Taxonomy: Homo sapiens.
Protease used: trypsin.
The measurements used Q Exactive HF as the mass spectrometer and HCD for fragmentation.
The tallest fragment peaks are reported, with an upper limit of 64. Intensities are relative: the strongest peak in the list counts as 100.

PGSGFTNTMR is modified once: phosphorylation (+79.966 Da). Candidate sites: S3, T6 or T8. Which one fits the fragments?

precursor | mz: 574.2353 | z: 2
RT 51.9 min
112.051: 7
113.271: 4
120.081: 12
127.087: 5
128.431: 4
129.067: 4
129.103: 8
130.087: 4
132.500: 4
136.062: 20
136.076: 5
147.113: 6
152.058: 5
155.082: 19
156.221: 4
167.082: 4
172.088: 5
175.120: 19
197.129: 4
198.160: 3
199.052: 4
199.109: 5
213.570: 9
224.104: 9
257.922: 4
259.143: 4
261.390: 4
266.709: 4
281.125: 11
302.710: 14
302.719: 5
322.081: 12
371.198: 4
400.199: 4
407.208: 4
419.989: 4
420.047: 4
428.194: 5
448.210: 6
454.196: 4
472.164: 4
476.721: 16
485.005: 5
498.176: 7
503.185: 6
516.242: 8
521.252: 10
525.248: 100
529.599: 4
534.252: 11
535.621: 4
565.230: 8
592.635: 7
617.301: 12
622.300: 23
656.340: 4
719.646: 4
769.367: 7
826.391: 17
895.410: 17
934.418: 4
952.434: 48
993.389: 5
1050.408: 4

Evidence: b3 at 322.081, y5 at 622.300 and y7 at 826.391. Fits S3. Does not fit T6. Placement on S3 fits b3 at 322.081, y5 at 622.300 and y7 at 826.391; placement on T8 does not. S3 is the modified position, so the peptide reads PGS[Phospho]GFTNTMR.

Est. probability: 0.99
Fragment assignments:
y1 +R 175.120
y3 +TM 407.208
y4 +N 521.252
y5 +T 622.300
y6 +F 769.367
y7 +G 826.391
y8 +S[Phospho] 993.389
y9 +G 1050.408
b2 +PG 155.082
b3 +S[Phospho] 322.081
y8-98 895.410
y8-98^2 448.210
y9-98 952.434
y9-98^2 476.721
b3-98 224.104
b4-98 281.125
b5-98 428.194
a2 127.087
precursor-98^2 525.248
precursor-18^2 565.230
imm(F) 120.081